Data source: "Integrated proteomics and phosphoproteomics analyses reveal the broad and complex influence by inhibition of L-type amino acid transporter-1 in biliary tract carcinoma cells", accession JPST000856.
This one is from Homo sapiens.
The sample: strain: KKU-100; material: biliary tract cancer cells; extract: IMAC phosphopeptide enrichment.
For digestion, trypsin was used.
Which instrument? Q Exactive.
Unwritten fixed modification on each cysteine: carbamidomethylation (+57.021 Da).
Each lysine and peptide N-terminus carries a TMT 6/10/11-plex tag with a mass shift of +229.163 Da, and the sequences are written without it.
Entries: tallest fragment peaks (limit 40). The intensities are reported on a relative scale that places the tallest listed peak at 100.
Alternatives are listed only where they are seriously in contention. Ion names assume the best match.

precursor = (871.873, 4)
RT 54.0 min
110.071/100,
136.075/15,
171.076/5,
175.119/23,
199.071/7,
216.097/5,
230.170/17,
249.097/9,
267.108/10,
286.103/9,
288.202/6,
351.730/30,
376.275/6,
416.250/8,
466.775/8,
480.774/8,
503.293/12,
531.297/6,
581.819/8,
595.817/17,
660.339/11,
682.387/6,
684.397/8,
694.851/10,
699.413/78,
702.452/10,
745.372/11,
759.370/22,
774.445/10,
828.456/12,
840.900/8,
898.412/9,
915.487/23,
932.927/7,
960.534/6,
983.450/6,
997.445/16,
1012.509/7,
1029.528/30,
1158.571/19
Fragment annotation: [(175.12, "y1"), (288.20, "y2"), (503.29, "y4"), (699.41, "y6"), (828.46, "y7"), (915.49, "y8"), (1029.53, "y9"), (1158.57, "y10"), (702.45, "b2"), (351.73, "b2++"), (416.25, "b3++"), (960.53, "b4"), (480.77, "b4++"), (531.30, "b5++"), (595.82, "b6++"), (660.34, "b7++"), (682.39, "y6-NH3"), (1012.51, "y9-NH3"), (694.85, "b8-H3PO4++"), (759.37, "b9-H3PO4++"), (840.90, "b10-H3PO4++"), (898.41, "b11-H3PO4++"), (216.10, "TN internal"), (249.10, "EH-H2O internal"), (267.11, "EH internal"), (110.07, "Imm-H"), (136.08, "Imm-Y"), (230.17, "intact tag")]
Peptide call: KDEETEES[+79.9663]EYDS[+79.9663]EHENSEPVTNIR
How sure: fairly confident
Chemical formula: C132[13C]8H218N34[15N]2O63P2; Observed mass: 3483.463 Da